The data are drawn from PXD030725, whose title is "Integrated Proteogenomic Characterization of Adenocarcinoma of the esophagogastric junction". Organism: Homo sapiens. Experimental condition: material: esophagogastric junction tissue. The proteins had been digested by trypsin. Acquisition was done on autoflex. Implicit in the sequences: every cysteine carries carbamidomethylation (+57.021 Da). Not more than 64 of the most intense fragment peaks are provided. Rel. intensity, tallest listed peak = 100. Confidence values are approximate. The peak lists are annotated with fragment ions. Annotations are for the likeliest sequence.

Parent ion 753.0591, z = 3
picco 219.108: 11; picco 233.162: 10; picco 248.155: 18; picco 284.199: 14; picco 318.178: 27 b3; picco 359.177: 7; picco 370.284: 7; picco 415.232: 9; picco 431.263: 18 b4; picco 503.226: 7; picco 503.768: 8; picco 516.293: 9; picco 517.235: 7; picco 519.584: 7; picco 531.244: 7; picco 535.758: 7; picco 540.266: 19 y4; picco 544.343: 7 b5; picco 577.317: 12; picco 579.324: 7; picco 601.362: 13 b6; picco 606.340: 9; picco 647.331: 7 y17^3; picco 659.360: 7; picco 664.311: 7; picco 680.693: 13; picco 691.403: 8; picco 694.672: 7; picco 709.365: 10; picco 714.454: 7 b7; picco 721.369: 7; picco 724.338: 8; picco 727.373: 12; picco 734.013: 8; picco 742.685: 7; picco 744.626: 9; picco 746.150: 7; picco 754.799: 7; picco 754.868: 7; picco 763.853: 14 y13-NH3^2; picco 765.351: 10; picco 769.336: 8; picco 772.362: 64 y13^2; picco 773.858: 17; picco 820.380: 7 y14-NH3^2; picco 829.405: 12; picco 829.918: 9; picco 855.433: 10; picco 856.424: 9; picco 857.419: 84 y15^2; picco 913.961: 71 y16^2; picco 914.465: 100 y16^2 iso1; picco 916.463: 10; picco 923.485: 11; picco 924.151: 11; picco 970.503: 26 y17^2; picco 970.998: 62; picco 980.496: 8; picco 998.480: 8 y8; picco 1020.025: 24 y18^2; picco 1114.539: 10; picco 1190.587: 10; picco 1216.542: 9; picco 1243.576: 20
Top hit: AFVILGIPHSHSMLDVYETK - 0.90
Modifications: none
Elemental formula: C104H161N25O29S
Precursor mass error: -2.6 ppm
Cleavages seen: 8 of 19
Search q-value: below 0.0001
Protein: FAST kinase domain-containing protein 5, mitochondrial (FASTKD5, Q7L8L6)
Residues: 212-231
Taxon: Homo sapiens
Neutral mass: 2256.155 Da
Stretches of unproven order: A1-F2, P8-S12, M13-V16, Y17-K20